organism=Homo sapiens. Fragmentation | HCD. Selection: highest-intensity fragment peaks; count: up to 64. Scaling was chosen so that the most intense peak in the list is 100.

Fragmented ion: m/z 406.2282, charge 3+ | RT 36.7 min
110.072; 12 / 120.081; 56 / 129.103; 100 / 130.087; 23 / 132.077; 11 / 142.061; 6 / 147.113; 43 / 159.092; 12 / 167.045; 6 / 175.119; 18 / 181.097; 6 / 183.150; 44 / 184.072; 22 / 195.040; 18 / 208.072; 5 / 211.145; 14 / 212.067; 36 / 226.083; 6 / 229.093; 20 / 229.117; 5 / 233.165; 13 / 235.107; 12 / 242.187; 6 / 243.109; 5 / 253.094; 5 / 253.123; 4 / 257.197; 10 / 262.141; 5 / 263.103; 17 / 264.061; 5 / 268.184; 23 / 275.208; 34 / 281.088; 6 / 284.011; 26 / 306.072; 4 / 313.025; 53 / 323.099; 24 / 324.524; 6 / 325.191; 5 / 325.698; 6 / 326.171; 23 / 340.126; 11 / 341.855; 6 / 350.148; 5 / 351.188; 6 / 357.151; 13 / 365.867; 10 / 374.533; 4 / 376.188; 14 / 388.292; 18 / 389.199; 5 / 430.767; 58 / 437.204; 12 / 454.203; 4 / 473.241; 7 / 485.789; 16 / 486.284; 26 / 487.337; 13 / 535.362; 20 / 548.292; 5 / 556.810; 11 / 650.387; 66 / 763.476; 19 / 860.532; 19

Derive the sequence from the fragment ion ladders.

Neutral precursor mass: 1215.663 Da, from m/z 406.2282 at charge 3+.

y fragments, read from the C-terminus, starting with one water and one proton (19.018):
y1 147.113: +128.095 = K
y2 275.208: +128.095 = K
y3 388.292: +113.084 = L/I
y4 535.362: +147.070 = F
y5 650.387: +115.025 = D
y6 763.476: +113.089 = L/I
y7 860.532: +97.056 = P
Mass difference, last y ion to MH+: 356.14 = an unresolved gap

b series, N-terminal residue first, counted from a proton (1.007):
b2 229.093: +228.086 = possibly M + P, or N + N (order not shown)
b3 357.151: +128.058 = Q
b4 454.203: +97.052 = P

Sequence with mass gaps: (228.086 Da)QPLDFLKK. Each L may be isoleucine.

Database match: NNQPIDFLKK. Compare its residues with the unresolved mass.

- NN: calculated 228.086, observed 228.086
Peptide mass: 1215.661 Da (calculated).

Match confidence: very high, 99%
Fragment assignments:
120.081  imm(F)
129.103  y1-H2O
130.087  y1-NH3
147.113  y1
183.150  int. PI-CO
211.145  int. PI
212.067  b2-NH3
229.093  b2
229.117  int. ID
235.107  int. DF-CO
242.187  int. LK
243.109  int. NQ
257.197  y2-H2O
263.103  int. DF
268.184  y4^2+
275.208  y2
325.698  y5^2+
326.171  int. PID
340.126  b3-NH3
357.151  b3
376.188  int. IDF
388.292  y3
430.767  y7^2+
454.203  b4
473.241  int. PIDF
485.789  y8-H2O^2+
486.284  y8-NH3^2+
535.362  y4
650.387  y5
763.476  y6
860.532  y7